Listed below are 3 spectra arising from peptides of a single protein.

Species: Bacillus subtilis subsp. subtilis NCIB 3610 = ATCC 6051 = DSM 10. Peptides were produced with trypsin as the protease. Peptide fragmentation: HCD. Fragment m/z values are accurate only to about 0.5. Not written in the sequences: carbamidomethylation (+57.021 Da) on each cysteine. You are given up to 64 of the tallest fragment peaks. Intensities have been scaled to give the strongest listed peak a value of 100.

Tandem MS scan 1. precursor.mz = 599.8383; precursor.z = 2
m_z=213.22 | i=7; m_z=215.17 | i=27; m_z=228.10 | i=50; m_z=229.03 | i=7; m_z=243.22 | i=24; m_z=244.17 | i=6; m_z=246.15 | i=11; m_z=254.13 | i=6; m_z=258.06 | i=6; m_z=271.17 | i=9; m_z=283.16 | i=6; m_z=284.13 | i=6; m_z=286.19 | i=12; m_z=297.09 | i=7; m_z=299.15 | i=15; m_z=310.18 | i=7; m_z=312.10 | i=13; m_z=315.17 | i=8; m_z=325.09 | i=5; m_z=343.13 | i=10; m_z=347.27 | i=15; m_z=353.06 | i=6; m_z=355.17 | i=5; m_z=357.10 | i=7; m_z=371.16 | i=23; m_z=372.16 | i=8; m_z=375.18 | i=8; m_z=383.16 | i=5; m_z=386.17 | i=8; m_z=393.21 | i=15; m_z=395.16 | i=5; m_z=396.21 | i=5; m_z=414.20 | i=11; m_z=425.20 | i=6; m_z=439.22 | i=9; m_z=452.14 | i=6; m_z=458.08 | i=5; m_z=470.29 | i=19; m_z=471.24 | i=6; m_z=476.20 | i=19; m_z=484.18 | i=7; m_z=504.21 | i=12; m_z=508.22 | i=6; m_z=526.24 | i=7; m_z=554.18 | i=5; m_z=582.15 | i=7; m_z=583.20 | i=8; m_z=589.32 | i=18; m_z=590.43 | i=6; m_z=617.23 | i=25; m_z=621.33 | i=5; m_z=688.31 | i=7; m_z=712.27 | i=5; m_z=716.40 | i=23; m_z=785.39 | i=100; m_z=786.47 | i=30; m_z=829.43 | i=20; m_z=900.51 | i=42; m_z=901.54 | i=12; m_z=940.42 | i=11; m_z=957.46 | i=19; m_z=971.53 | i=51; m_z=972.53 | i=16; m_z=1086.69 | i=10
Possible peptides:
1) AGVADPVIESLK (confidence 0.99)
Fragment ions:
m_z=213.22 | i=7 | assignment=unassigned; m_z=215.17 | i=27 | assignment=unassigned; m_z=228.10 | i=50 | assignment=b3; m_z=229.03 | i=7 | assignment=unassigned; m_z=243.22 | i=24 | assignment=y2-NH3; m_z=244.17 | i=6 | assignment=unassigned; m_z=246.15 | i=11 | assignment=unassigned; m_z=254.13 | i=6 | assignment=unassigned; m_z=258.06 | i=6 | assignment=unassigned; m_z=271.17 | i=9 | assignment=a4; m_z=283.16 | i=6 | assignment=unassigned; m_z=284.13 | i=6 | assignment=unassigned; m_z=286.19 | i=12 | assignment=unassigned; m_z=297.09 | i=7 | assignment=unassigned; m_z=299.15 | i=15 | assignment=b4; m_z=310.18 | i=7 | assignment=unassigned; m_z=312.10 | i=13 | assignment=unassigned; m_z=315.17 | i=8 | assignment=unassigned; m_z=325.09 | i=5 | assignment=unassigned; m_z=343.13 | i=10 | assignment=unassigned; m_z=347.27 | i=15 | assignment=y3; m_z=353.06 | i=6 | assignment=unassigned; m_z=355.17 | i=5 | assignment=unassigned; m_z=357.10 | i=7 | assignment=unassigned; m_z=371.16 | i=23 | assignment=unassigned; m_z=372.16 | i=8 | assignment=unassigned; m_z=375.18 | i=8 | assignment=unassigned; m_z=383.16 | i=5 | assignment=unassigned; m_z=386.17 | i=8 | assignment=a5; m_z=393.21 | i=15 | assignment=y7++; m_z=395.16 | i=5 | assignment=unassigned; m_z=396.21 | i=5 | assignment=unassigned; m_z=414.20 | i=11 | assignment=b5; m_z=425.20 | i=6 | assignment=unassigned; m_z=439.22 | i=9 | assignment=unassigned; m_z=452.14 | i=6 | assignment=unassigned; m_z=458.08 | i=5 | assignment=unassigned; m_z=470.29 | i=19 | assignment=unassigned; m_z=471.24 | i=6 | assignment=unassigned; m_z=476.20 | i=19 | assignment=y4; m_z=484.18 | i=7 | assignment=unassigned; m_z=504.21 | i=12 | assignment=unassigned; m_z=508.22 | i=6 | assignment=unassigned; m_z=526.24 | i=7 | assignment=unassigned; m_z=554.18 | i=5 | assignment=unassigned; m_z=582.15 | i=7 | assignment=unassigned; m_z=583.20 | i=8 | assignment=unassigned; m_z=589.32 | i=18 | assignment=y5; m_z=590.43 | i=6 | assignment=y5 isotope; m_z=617.23 | i=25 | assignment=unassigned; m_z=621.33 | i=5 | assignment=unassigned; m_z=688.31 | i=7 | assignment=unassigned; m_z=712.27 | i=5 | assignment=unassigned; m_z=716.40 | i=23 | assignment=unassigned; m_z=785.39 | i=100 | assignment=y7; m_z=786.47 | i=30 | assignment=y7 isotope; m_z=829.43 | i=20 | assignment=unassigned; m_z=900.51 | i=42 | assignment=y8; m_z=901.54 | i=12 | assignment=y8 isotope; m_z=940.42 | i=11 | assignment=unassigned; m_z=957.46 | i=19 | assignment=unassigned; m_z=971.53 | i=51 | assignment=y9; m_z=972.53 | i=16 | assignment=y9 isotope; m_z=1086.69 | i=10 | assignment=unassigned

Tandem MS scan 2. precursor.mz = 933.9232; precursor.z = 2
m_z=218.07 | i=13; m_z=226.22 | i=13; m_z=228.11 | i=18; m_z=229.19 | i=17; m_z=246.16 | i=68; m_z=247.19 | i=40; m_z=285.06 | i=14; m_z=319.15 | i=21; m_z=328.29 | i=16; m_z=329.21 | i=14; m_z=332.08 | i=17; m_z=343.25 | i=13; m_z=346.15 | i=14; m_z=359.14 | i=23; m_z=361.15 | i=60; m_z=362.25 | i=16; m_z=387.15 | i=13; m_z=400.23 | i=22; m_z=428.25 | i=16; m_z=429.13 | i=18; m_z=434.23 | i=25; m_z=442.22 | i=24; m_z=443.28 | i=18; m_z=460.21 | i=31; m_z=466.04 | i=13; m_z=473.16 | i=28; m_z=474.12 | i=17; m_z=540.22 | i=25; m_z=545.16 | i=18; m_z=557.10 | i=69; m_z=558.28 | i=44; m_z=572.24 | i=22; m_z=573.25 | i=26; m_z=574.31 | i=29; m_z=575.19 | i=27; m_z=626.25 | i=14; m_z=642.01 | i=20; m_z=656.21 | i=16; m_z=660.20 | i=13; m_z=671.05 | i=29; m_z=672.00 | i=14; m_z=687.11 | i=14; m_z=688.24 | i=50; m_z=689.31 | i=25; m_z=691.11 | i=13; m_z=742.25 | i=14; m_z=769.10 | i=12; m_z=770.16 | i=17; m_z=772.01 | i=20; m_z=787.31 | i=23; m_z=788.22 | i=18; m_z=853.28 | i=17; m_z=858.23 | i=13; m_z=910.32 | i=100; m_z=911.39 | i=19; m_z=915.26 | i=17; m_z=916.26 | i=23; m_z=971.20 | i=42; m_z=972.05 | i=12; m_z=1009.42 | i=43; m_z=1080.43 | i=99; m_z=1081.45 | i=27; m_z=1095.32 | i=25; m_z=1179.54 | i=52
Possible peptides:
1) ENCNGLVAVGGGSSMDTAK (confidence 0.99)
Fragment ions:
m_z=218.07 | i=13 | assignment=y2; m_z=226.22 | i=13 | assignment=unassigned; m_z=228.11 | i=18 | assignment=unassigned; m_z=229.19 | i=17 | assignment=unassigned; m_z=246.16 | i=68 | assignment=unassigned; m_z=247.19 | i=40 | assignment=unassigned; m_z=285.06 | i=14 | assignment=unassigned; m_z=319.15 | i=21 | assignment=y3; m_z=328.29 | i=16 | assignment=unassigned; m_z=329.21 | i=14 | assignment=unassigned; m_z=332.08 | i=17 | assignment=unassigned; m_z=343.25 | i=13 | assignment=unassigned; m_z=346.15 | i=14 | assignment=unassigned; m_z=359.14 | i=23 | assignment=unassigned; m_z=361.15 | i=60 | assignment=unassigned; m_z=362.25 | i=16 | assignment=unassigned; m_z=387.15 | i=13 | assignment=b3-NH3; m_z=400.23 | i=22 | assignment=unassigned; m_z=428.25 | i=16 | assignment=unassigned; m_z=429.13 | i=18 | assignment=unassigned; m_z=434.23 | i=25 | assignment=y4; m_z=442.22 | i=24 | assignment=unassigned; m_z=443.28 | i=18 | assignment=unassigned; m_z=460.21 | i=31 | assignment=unassigned; m_z=466.04 | i=13 | assignment=unassigned; m_z=473.16 | i=28 | assignment=unassigned; m_z=474.12 | i=17 | assignment=unassigned; m_z=540.22 | i=25 | assignment=unassigned; m_z=545.16 | i=18 | assignment=unassigned; m_z=557.10 | i=69 | assignment=b5-H2O; m_z=558.28 | i=44 | assignment=unassigned; m_z=572.24 | i=22 | assignment=unassigned; m_z=573.25 | i=26 | assignment=unassigned; m_z=574.31 | i=29 | assignment=unassigned; m_z=575.19 | i=27 | assignment=b5; m_z=626.25 | i=14 | assignment=unassigned; m_z=642.01 | i=20 | assignment=unassigned; m_z=656.21 | i=16 | assignment=unassigned; m_z=660.20 | i=13 | assignment=a6; m_z=671.05 | i=29 | assignment=unassigned; m_z=672.00 | i=14 | assignment=unassigned; m_z=687.11 | i=14 | assignment=unassigned; m_z=688.24 | i=50 | assignment=b6; m_z=689.31 | i=25 | assignment=b6 isotope; m_z=691.11 | i=13 | assignment=unassigned; m_z=742.25 | i=14 | assignment=unassigned; m_z=769.10 | i=12 | assignment=unassigned; m_z=770.16 | i=17 | assignment=unassigned; m_z=772.01 | i=20 | assignment=unassigned; m_z=787.31 | i=23 | assignment=b7; m_z=788.22 | i=18 | assignment=unassigned; m_z=853.28 | i=17 | assignment=y9; m_z=858.23 | i=13 | assignment=b8; m_z=910.32 | i=100 | assignment=y10; m_z=911.39 | i=19 | assignment=y10 isotope; m_z=915.26 | i=17 | assignment=unassigned; m_z=916.26 | i=23 | assignment=unassigned; m_z=971.20 | i=42 | assignment=unassigned; m_z=972.05 | i=12 | assignment=unassigned; m_z=1009.42 | i=43 | assignment=y11; m_z=1080.43 | i=99 | assignment=y12; m_z=1081.45 | i=27 | assignment=y12 isotope; m_z=1095.32 | i=25 | assignment=unassigned; m_z=1179.54 | i=52 | assignment=y13

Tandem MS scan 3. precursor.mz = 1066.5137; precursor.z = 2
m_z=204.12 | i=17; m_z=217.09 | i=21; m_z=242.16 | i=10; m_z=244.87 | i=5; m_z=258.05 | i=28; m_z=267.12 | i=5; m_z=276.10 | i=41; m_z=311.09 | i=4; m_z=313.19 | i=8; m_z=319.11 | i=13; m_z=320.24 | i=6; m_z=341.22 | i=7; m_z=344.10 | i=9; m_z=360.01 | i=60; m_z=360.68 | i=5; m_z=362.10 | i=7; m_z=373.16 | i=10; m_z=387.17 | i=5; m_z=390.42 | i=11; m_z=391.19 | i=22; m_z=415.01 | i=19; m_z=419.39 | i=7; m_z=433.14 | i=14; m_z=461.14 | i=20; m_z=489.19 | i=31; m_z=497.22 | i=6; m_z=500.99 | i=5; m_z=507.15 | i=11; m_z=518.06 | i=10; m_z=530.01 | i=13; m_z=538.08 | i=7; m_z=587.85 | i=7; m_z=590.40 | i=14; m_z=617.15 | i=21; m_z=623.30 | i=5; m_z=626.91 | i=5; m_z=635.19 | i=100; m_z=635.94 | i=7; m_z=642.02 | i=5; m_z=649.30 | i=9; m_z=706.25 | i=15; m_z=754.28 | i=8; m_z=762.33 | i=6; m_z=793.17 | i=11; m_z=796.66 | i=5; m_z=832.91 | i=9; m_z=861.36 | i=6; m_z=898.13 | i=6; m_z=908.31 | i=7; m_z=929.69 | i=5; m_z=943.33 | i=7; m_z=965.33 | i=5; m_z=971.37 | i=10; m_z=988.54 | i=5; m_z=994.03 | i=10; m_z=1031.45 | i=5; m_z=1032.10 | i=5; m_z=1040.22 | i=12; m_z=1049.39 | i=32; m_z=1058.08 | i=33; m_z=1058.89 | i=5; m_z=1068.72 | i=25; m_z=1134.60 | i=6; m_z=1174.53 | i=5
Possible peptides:
1) AIGVEATHEGSVLDYEAADGK (confidence 0.99)
Fragment ions:
m_z=204.12 | i=17 | assignment=y2; m_z=217.09 | i=21 | assignment=unassigned; m_z=242.16 | i=10 | assignment=b3; m_z=244.87 | i=5 | assignment=unassigned; m_z=258.05 | i=28 | assignment=unassigned; m_z=267.12 | i=5 | assignment=unassigned; m_z=276.10 | i=41 | assignment=unassigned; m_z=311.09 | i=4 | assignment=unassigned; m_z=313.19 | i=8 | assignment=a4; m_z=319.11 | i=13 | assignment=y3; m_z=320.24 | i=6 | assignment=unassigned; m_z=341.22 | i=7 | assignment=b4; m_z=344.10 | i=9 | assignment=unassigned; m_z=360.01 | i=60 | assignment=unassigned; m_z=360.68 | i=5 | assignment=unassigned; m_z=362.10 | i=7 | assignment=unassigned; m_z=373.16 | i=10 | assignment=y4-NH3; m_z=387.17 | i=5 | assignment=unassigned; m_z=390.42 | i=11 | assignment=y4; m_z=391.19 | i=22 | assignment=unassigned; m_z=415.01 | i=19 | assignment=unassigned; m_z=419.39 | i=7 | assignment=unassigned; m_z=433.14 | i=14 | assignment=unassigned; m_z=461.14 | i=20 | assignment=y5; m_z=489.19 | i=31 | assignment=unassigned; m_z=497.22 | i=6 | assignment=unassigned; m_z=500.99 | i=5 | assignment=unassigned; m_z=507.15 | i=11 | assignment=unassigned; m_z=518.06 | i=10 | assignment=unassigned; m_z=530.01 | i=13 | assignment=unassigned; m_z=538.08 | i=7 | assignment=unassigned; m_z=587.85 | i=7 | assignment=unassigned; m_z=590.40 | i=14 | assignment=y6; m_z=617.15 | i=21 | assignment=unassigned; m_z=623.30 | i=5 | assignment=unassigned; m_z=626.91 | i=5 | assignment=unassigned; m_z=635.19 | i=100 | assignment=unassigned; m_z=635.94 | i=7 | assignment=unassigned; m_z=642.02 | i=5 | assignment=unassigned; m_z=649.30 | i=9 | assignment=unassigned; m_z=706.25 | i=15 | assignment=unassigned; m_z=754.28 | i=8 | assignment=unassigned; m_z=762.33 | i=6 | assignment=unassigned; m_z=793.17 | i=11 | assignment=unassigned; m_z=796.66 | i=5 | assignment=unassigned; m_z=832.91 | i=9 | assignment=unassigned; m_z=861.36 | i=6 | assignment=unassigned; m_z=898.13 | i=6 | assignment=unassigned; m_z=908.31 | i=7 | assignment=b9; m_z=929.69 | i=5 | assignment=unassigned; m_z=943.33 | i=7 | assignment=unassigned; m_z=965.33 | i=5 | assignment=unassigned; m_z=971.37 | i=10 | assignment=unassigned; m_z=988.54 | i=5 | assignment=unassigned; m_z=994.03 | i=10 | assignment=unassigned; m_z=1031.45 | i=5 | assignment=unassigned; m_z=1032.10 | i=5 | assignment=unassigned; m_z=1040.22 | i=12 | assignment=unassigned; m_z=1049.39 | i=32 | assignment=unassigned; m_z=1058.08 | i=33 | assignment=unassigned; m_z=1058.89 | i=5 | assignment=unassigned; m_z=1068.72 | i=25 | assignment=unassigned; m_z=1134.60 | i=6 | assignment=unassigned; m_z=1174.53 | i=5 | assignment=unassigned

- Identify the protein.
  Choline dehydrogenase (gbsB, P71017).

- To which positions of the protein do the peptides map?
  AGVADPVIESLK (55-66), ENCNGLVAVGGGSSMDTAK (97-115), AIGVEATHEGSVLDYEAADGK (116-136).

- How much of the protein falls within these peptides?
  52 of 402 residues (13%).